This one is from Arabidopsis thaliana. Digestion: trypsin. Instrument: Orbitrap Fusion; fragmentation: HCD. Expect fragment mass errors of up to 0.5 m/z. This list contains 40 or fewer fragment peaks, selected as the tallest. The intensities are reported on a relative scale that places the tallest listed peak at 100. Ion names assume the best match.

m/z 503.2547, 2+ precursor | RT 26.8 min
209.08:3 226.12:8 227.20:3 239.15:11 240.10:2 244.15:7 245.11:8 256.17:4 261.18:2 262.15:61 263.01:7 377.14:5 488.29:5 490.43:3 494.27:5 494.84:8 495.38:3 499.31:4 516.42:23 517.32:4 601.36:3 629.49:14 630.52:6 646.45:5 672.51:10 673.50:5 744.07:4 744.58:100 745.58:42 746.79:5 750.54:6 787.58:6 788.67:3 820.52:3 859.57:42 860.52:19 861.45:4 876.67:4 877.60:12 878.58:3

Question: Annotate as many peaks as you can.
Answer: [(262.15, "y2"), (377.14, "y3"), (490.43, "y4"), (750.54, "y6"), (256.17, "b2"), (516.42, "b4"), (629.49, "b5"), (744.58, "b6"), (859.57, "b7"), (245.11, "y2-NH3"), (239.15, "b2-NH3"), (499.31, "b4-NH3"), (517.32, "b4 isotope"), (630.52, "b5 isotope"), (745.58, "b6 isotope"), (860.52, "b7 isotope")]

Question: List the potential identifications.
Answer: VRMEIDDK (secure, 99%)

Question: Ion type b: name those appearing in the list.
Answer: b2, b4, b5, b6 and b7.